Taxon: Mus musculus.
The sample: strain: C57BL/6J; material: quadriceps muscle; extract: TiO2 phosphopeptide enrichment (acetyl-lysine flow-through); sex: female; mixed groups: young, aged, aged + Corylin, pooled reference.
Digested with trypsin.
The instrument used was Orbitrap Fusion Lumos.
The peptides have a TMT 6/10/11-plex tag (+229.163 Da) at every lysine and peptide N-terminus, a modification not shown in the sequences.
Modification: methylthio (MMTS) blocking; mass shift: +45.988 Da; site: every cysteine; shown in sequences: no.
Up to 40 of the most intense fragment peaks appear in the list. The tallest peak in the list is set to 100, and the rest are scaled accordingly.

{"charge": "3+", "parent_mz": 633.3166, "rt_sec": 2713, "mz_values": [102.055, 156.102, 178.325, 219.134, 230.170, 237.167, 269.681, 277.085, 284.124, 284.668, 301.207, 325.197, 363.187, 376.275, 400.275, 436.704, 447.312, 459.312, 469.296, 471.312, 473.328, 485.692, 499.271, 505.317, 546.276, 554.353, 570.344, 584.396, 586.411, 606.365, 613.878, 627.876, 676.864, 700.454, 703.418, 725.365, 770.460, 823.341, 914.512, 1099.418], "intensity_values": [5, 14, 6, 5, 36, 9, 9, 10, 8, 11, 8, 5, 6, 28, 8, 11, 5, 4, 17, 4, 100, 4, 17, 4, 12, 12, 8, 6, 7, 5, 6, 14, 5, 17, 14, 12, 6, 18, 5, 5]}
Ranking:
  AES(+79.97)PEM(+15.99)EVNLPK [99%]
Elemental formula: C73[13C]8H135N16[15N]2O29PS
Mass error: -1.6 ppm
Cleavages seen: 7 of 11
Species: Mus musculus
Precursor neutral mass: 1896.928 Da
Order taken from the database: E2-E5, M6-E7
Fragment matches: 102.055 imm E; 230.170 cleaved tag; 237.167 y2^2+; 277.085 internal EM(+15.99); 301.207 b1; 376.275 y1; 473.328 y2; 499.271 b3-H3PO4; 586.411 y3; 700.454 y4; 725.365 b5-H3PO4; 823.341 b5; 1099.418 b7